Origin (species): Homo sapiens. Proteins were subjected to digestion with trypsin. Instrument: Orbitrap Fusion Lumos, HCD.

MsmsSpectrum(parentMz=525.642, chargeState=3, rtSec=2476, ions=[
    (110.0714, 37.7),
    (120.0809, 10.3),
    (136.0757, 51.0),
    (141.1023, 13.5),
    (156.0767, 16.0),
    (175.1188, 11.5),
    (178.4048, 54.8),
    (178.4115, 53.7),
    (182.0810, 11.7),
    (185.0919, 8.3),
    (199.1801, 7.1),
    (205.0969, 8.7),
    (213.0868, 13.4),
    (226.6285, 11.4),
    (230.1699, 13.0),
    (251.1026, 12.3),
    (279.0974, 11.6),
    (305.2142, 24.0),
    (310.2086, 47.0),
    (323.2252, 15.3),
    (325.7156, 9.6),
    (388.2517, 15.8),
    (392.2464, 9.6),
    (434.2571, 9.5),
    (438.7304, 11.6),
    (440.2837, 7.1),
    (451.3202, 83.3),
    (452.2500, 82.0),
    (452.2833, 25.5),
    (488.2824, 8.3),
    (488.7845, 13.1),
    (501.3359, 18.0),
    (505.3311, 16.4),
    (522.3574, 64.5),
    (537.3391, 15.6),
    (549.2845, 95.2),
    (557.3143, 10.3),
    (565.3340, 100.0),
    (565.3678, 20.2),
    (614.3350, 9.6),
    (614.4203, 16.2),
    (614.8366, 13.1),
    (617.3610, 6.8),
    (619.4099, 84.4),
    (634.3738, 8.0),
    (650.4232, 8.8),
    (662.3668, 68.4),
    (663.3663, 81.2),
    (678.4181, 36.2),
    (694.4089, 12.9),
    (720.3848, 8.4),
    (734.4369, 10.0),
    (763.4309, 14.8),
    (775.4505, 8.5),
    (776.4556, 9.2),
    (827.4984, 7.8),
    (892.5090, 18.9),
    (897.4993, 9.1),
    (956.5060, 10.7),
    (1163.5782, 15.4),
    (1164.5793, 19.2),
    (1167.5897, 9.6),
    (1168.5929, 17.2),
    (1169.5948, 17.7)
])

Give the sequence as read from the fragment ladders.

Precursor m/z 525.642, charge 3+, neutral mass 1573.904 Da.

y-ion series, C-terminus onward, starting at 19.018 (water plus a proton):
y1 451.3202: +432.3024 = K(+304.21)
y2 522.3574: +71.0372 = A
y3 619.4099: +97.0525 = P
y4 734.4369: +115.0270 = D
y5 897.4993: +163.0624 = Y
From the last y ion up to MH+: 677.41 = a gap of unknown composition

Start at 1.007 (a proton) and follow the b series from the N-terminus:
b1 452.2500: +451.2427 = M(+15.99) with the terminal +304.21
b2 565.3340: +113.0840 = L/I
b3 678.4181: +113.0841 = L/I
b5 956.5060: +278.0879 = a gap that could be D + Y, or M + M(+15.99)
From the final b ion to the whole peptide (MH+ minus water): 600.39 = a gap of unknown composition

With a calculated mass of 1573.903 Da, (tmtpro)-M(ox)LIYDPAK(tmtpro) is the matched peptide. The ladders do not distinguish L from I.

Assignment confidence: 99%
Identified fragments:
mz,ion
451.3202,y1+
522.3574,y2+
619.4099,y3+
310.2086,y3++
734.4369,y4+
897.4993,y5+
452.2500,b1+
565.3340,b2+
678.4181,b3+
956.5060,b5+
505.3311,y2-NH3+
501.3359,b2-CH4SO+
614.4203,b3-CH4SO+
892.5090,b5-CH4SO+
537.3391,a2+
650.4232,a3+
136.0757,immonium Y
305.2142,cleaved tag